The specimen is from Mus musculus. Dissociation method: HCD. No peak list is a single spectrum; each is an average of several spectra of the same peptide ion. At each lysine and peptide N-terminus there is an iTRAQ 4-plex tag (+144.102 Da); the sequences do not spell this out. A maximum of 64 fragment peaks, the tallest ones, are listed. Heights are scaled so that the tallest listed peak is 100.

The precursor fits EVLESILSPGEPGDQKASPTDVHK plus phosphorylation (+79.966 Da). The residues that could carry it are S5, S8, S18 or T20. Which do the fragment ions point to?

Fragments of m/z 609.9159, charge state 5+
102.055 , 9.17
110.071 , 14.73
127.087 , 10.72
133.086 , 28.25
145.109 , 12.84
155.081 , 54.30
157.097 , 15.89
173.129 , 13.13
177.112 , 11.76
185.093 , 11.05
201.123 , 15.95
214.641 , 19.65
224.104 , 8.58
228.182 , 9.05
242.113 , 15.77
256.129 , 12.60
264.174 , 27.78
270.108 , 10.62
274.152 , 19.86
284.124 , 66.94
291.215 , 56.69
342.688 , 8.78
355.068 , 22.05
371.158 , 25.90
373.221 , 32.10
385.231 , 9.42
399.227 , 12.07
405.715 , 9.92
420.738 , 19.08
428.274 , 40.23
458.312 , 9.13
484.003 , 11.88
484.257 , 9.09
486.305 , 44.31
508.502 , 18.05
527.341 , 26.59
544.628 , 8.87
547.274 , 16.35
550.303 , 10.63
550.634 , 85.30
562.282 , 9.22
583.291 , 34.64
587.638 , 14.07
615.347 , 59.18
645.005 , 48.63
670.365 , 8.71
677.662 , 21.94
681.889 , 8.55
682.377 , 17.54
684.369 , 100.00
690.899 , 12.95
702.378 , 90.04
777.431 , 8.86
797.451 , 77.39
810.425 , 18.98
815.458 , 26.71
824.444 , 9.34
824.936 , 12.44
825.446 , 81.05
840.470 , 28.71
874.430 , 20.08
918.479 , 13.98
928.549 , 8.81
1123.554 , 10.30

The ions y6 2+ at 420.738 and y6 at 840.470 fit S18 and not T20. Take y13 3+ at 583.291, y16 3+ at 677.662 and y13 2+ at 874.430: this evidence fits S18 and not S8. Agreement with y13 3+ at 583.291, b5 at 702.378 and b6 at 815.458 is found for S18 but not for S5. The modification is on S18: EVLESILSPGEPGDQKAS(+79.97)PTDVHK.

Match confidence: 0.98
Fragment matches:
- 684.369: b5-H2O
- 702.378: b5
- 825.446: y13-H3PO4 2+
- 797.451: b6-H2O
- 284.124: internal PGE
- 615.347: b4
- 291.215: y1
- 155.081: internal PG
- 486.305: b3
- 428.274: y2
- 583.291: y13 3+
- 373.221: b2
- 840.470: y6
- 264.174: y3 2+
- 815.458: b6
- 527.341: y3
- 371.158: internal SPGE
- 677.662: y16 3+
- 874.430: y13 2+
- 274.152: b1
- 214.641: y2 2+
- 420.738: y6 2+
- 201.123: internal SI
- 157.097: internal SP-CO
- 242.113: internal SPG
- 110.071: H immonium
- 918.479: y15-H3PO4 2+
- 173.129: internal SI-CO
- 690.899: y10-H3PO4 2+
- 145.109: whole tag
- 185.093: internal SP
- 127.087: internal PG-CO
- 270.108: internal PGD
- 102.055: E immonium
- 458.312: a3
- 928.549: b7
- 670.365: internal PGDQK
- 224.104: internal SPG-H2O